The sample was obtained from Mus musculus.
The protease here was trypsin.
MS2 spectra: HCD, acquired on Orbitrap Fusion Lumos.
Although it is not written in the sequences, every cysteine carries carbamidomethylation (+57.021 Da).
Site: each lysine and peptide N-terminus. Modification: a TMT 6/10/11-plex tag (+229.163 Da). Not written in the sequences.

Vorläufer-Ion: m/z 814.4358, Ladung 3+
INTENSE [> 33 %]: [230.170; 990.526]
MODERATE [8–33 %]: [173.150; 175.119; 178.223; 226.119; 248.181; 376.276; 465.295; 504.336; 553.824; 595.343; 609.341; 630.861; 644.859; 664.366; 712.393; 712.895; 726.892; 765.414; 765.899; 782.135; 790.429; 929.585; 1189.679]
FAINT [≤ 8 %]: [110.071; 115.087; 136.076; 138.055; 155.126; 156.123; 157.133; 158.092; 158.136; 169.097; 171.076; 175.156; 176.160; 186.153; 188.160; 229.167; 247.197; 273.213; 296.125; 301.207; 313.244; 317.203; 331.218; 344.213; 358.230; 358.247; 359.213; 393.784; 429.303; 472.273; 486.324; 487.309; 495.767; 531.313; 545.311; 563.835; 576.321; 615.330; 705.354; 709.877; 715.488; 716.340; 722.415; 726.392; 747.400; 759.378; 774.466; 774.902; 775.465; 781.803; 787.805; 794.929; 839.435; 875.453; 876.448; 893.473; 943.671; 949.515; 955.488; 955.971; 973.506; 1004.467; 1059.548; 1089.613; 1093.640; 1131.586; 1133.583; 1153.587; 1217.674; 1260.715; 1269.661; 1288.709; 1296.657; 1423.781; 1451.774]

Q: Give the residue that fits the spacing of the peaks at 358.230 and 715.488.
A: Subtraction gives 357.258, which matches the residue mass of lysine (K) with a TMT 6/10/11-plex tag (357.258).

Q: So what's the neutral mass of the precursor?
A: 2440.286 Da; that is (m/z − 1.00728) times 3.

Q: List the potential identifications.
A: AGKVDCQAYPQTCQK [high, 99%]

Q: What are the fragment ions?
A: Imm-Y = 136.08, tag ion = 230.17, a1 = 273.21, b1 = 301.21, b2 = 358.23, b3++ = 358.25, y1 = 376.28, b5++ = 465.30, y2-H2O = 486.32, y2-NH3 = 487.31, y6++ = 495.77, y2 = 504.34, b6++ = 545.31, b7++ = 609.34, b8++ = 644.86, y3 = 664.37, b3 = 715.49, b9++ = 726.39, b9++ isotope = 726.89, y4-H2O = 747.40, y4 = 765.41, y5-NH3 = 876.45, y5 = 893.47, b5 = 929.59, y6-NH3 = 973.51, y6 = 990.53, b6 = 1089.61, y7 = 1153.59, a7 = 1189.68, b7 = 1217.67, a8 = 1260.72, b8 = 1288.71, a9 = 1423.78, b9 = 1451.77